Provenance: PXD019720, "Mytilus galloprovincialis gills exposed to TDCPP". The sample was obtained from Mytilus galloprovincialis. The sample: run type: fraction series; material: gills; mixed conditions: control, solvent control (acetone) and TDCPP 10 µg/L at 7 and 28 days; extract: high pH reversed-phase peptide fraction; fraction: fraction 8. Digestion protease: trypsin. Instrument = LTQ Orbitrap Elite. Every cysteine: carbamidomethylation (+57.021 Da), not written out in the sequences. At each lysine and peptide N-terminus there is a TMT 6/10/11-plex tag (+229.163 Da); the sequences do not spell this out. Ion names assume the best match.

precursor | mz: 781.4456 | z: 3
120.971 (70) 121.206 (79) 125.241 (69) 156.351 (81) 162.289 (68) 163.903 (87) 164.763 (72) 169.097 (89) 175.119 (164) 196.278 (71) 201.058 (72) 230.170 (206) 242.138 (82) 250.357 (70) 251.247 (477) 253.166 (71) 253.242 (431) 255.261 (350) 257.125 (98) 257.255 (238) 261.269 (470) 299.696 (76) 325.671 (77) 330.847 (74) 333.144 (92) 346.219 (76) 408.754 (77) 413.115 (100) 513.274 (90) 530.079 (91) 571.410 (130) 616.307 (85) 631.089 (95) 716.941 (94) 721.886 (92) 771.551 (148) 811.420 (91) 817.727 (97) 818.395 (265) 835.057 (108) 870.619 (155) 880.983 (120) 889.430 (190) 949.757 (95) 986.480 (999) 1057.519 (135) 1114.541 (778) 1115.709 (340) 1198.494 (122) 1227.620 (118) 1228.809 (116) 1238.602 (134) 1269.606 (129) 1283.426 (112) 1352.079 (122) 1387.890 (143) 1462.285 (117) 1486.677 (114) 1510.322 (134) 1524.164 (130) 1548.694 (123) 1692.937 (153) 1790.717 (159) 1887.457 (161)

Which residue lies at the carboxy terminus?
R, that is, arginine.

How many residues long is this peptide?
Residues: 19.

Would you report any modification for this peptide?
No, there is none to report.

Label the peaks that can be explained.
175.119 = y1 | 230.170 = intact tag | 257.125 = int. ANA | 513.274 = y5-17 | 771.551 = b3 | 818.395 = y8 | 870.619 = b4 | 889.430 = y9 | 986.480 = y10 | 1057.519 = y11 | 1114.541 = y12 | 1115.709 = b6 | 1227.620 = y13 | 1228.809 = b7

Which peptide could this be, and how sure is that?
KLAVMNIGAPACGANAAVR, 99%

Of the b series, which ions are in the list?
b3, b4, b6 and b7.